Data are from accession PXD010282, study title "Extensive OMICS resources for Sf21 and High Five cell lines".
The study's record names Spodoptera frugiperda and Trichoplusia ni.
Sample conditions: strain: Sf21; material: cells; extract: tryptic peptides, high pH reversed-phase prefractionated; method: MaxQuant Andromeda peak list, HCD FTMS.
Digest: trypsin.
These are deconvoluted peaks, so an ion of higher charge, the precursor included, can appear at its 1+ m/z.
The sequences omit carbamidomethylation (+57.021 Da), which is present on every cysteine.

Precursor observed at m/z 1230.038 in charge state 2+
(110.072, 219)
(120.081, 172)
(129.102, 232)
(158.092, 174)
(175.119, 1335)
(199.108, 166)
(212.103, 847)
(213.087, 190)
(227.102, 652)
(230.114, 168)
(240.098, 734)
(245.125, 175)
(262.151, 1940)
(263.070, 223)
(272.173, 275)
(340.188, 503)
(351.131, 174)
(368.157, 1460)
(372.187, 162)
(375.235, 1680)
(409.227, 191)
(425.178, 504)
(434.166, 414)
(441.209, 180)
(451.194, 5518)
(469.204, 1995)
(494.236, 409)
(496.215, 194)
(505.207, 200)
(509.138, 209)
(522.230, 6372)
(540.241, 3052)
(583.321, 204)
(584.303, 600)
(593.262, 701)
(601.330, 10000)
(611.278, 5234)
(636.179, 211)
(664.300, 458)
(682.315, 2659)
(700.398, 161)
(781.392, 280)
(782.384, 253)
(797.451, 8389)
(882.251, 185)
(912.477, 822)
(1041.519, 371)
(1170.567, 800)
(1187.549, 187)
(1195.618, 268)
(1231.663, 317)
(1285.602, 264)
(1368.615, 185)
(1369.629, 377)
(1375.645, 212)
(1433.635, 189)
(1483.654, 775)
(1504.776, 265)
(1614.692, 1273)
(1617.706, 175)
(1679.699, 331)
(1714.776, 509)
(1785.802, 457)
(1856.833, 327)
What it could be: {"(pyro)-QQQTAAAVMDM(ox)DEEDPVPEISR": 0.95}
PTMs: cyclisation to pyroglutamate on the N-terminus and oxidation on M11
Calculated monoisotopic mass: 2458.0628 Da
Intensity explained: 89%
Backbone bonds with an ion: 16 of 21
Observed mass: 2458.061 Da
Assignments:
- y1 +R, 175.119
- y2 +S, 262.151
- y3 +I, 375.235
- y5 +PE, 601.330
- y6 +V, 700.398
- y7 +P, 797.451
- y8 +D, 912.477
- y9 +E, 1041.519
- y10 +E, 1170.567
- y11 +D, 1285.602
- b2 +(pyro)-QQ, 240.098
- b3 +Q, 368.157
- b4 +T, 469.204
- b5 +A, 540.241
- b6 +A, 611.278
- b7 +A, 682.315
- y1-NH3, 158.092
- y2-NH3, 245.125
- y5-H2O, 583.321
- y5-NH3, 584.303
- y13-CH4SO, 1483.654
- y14-CH4SO, 1614.692
- b3-NH3, 351.131
- b4-H2O, 451.194
- b5-H2O, 522.230
- b6-H2O, 593.262
- b7-H2O, 664.300
- a2, 212.103
- a4, 441.209
- internal PE-CO, 199.108
- internal DP, 213.087
- internal PE, 227.102
- internal QT, 230.114
- internal DM(ox), 263.070
- internal PEI, 340.188
- internal QTAA, 372.187
- internal MDM(ox)D, 509.138